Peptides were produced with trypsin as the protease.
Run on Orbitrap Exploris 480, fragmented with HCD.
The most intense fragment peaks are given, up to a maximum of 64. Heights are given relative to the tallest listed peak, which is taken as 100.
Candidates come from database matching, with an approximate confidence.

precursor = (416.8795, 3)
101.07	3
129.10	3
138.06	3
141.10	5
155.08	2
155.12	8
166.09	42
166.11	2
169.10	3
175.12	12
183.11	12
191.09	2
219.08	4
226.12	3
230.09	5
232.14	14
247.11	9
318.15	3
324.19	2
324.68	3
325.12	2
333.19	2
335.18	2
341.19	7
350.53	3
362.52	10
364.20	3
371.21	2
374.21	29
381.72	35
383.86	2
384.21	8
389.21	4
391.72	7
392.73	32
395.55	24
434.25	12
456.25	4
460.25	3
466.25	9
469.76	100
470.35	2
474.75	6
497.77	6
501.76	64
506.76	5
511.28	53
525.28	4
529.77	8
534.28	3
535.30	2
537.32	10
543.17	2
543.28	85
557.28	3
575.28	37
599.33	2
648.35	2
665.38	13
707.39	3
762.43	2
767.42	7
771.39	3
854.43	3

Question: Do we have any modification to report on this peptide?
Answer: Yes, this peptide carries oxidation on M2 and oxidation on M4.

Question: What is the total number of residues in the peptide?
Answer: 11 residues in total.

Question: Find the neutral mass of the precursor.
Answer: 1247.617 Da. Working: subtract the proton mass 1.00728 from the m/z, then multiply by 3.

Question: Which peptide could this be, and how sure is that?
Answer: {"VM[Oxidation]AM[Oxidation]PARVEGR": 0.99}

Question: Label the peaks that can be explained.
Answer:
175.12 → y1+
183.11 → b2-CH4SO+
232.14 → y2+
247.11 → b2+
318.15 → b3+
384.21 → y7-NH3++
392.73 → y7++
395.55 → p-CH4SO+++
434.25 → y8-CH4SO++
460.25 → y4+
466.25 → y8++
469.76 → y9-CH4SO++
501.76 → y9++
543.28 → y10-CH4SO++
575.28 → y10++
599.33 → y5-NH3+
767.42 → y7-NH3+

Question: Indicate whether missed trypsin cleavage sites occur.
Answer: The enzyme failed to cut after R7, giving a count of 1.